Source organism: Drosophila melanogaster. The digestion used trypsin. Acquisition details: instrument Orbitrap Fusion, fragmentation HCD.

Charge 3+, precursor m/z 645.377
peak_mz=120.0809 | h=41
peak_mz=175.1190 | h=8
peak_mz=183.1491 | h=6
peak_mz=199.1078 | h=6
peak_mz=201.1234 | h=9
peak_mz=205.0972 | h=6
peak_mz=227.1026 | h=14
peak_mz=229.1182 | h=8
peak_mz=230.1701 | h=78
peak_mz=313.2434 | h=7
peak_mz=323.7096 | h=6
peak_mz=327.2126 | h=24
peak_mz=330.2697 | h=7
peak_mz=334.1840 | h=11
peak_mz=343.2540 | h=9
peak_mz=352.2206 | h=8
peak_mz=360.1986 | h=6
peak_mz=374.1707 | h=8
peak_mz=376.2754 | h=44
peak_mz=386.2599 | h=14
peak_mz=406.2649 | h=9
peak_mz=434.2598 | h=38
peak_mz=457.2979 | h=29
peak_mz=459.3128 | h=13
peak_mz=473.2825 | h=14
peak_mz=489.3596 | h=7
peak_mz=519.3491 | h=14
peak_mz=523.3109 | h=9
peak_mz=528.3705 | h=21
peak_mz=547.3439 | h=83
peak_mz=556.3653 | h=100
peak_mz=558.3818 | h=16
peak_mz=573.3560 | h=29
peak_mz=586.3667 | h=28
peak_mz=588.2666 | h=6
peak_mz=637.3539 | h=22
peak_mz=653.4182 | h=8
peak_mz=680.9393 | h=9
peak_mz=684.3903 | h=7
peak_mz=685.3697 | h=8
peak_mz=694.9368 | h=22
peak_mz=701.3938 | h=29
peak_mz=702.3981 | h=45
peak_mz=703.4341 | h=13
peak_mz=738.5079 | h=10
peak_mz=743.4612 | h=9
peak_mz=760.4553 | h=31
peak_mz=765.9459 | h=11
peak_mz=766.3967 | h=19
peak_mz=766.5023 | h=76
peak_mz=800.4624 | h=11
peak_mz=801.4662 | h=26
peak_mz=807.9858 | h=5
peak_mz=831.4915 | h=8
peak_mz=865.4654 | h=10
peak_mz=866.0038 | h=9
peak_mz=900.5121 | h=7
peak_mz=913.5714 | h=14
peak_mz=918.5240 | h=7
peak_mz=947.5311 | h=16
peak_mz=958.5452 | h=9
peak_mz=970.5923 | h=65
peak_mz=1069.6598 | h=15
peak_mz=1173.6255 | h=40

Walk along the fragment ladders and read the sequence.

Precursor m/z = 645.377, charge = 3+, neutral mass = 1933.109 Da.

y ladder as read from the C-terminus, with water plus a proton (19.018) as the base:
y1 376.2754: +357.2576 = K(+229.16)
y2 523.3109: +147.0355 = M(+15.99)
y3 637.3539: +114.0430 = N
y4 766.3967: +129.0428 = E
y5 865.4654: +99.0687 = V
Delta mass, final y ion to intact peptide (MH+): 1068.65 = an unassigned stretch

b-ion series, N-terminus onward, starting at 1.007 (a proton):
b1 343.2540: +342.2467 = L/I with the terminal +229.16
b2 457.2979: +114.0439 = N
b3 556.3653: +99.0674 = V
b4 653.4182: +97.0529 = P
b5 766.5023: +113.0841 = L/I
b6 913.5714: +147.0691 = F
b7 970.5923: +57.0209 = G
b8 1069.6598: +99.0675 = V

Peptide: (+229.16)-LNVPIFGVVENM(+15.99)K(+229.16) | calculated mass: 1933.111 Da. Note that the steps do not separate L from I.

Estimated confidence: secure, 99%
Matched peaks: 376.28 y1, 523.31 y2, 637.35 y3, 766.40 y4, 865.47 y5, 343.25 b1, 457.30 b2, 556.37 b3, 653.42 b4, 766.50 b5, 913.57 b6, 970.59 b7, 1069.66 b8, 459.31 y2-CH4SO, 573.36 y3-CH4SO, 702.40 y4-CH4SO, 801.47 y5-CH4SO, 528.37 a3, 738.51 a5, 120.08 immonium F, 230.17 whole tag